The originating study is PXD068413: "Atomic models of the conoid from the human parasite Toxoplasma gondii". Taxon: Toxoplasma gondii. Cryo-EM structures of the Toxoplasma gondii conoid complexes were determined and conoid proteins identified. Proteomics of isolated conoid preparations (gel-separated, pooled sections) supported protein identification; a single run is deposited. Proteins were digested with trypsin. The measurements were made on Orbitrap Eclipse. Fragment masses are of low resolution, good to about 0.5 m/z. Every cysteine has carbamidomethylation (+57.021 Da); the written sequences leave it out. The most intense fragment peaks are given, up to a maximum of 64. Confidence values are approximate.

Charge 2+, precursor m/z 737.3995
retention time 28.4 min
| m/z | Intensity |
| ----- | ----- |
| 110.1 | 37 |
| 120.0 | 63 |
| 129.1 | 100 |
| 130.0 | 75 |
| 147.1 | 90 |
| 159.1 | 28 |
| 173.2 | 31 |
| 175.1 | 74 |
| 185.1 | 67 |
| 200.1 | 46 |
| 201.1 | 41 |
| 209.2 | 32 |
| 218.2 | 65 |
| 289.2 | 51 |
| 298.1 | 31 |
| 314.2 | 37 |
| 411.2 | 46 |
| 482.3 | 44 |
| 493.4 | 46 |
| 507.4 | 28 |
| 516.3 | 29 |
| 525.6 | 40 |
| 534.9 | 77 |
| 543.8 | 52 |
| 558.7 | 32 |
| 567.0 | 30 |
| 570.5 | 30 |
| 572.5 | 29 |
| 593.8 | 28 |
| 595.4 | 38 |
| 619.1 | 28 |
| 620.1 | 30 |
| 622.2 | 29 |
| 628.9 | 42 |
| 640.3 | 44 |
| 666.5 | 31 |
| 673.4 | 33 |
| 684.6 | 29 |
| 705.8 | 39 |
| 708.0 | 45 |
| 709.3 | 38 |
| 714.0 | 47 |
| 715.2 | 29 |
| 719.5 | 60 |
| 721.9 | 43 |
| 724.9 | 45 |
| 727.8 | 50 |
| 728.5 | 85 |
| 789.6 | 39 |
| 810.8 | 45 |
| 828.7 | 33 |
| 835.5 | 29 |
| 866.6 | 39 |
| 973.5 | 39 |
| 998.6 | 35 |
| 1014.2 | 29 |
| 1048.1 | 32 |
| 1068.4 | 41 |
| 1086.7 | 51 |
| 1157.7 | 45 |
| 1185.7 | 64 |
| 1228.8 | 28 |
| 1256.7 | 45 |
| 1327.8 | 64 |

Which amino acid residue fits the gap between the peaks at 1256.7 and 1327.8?
It works out to 71.1, which fits alanine (A) (residue mass 71.0).

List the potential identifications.
SLLEGREEATVAAK (confidence 99%)

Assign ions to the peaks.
{"y1 +K": 147.1, "y2 +A": 218.2, "y3 +A": 289.2, "y10^2": 516.3, "b3 +SLL": 314.2, "b10": 1086.7, "b11 +V": 1185.7, "b12 +A": 1256.7, "b13 +A": 1327.8, "y1-H2O": 129.1, "y10-H2O^2": 507.4, "b5-H2O": 482.3, "a2": 173.2, "precursor-H2O^2": 728.5}

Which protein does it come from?
G protein gamma domain-containing protein (TGME49_252880, S8FDT0), residues 848 to 861.

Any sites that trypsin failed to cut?
1 missed: after R6.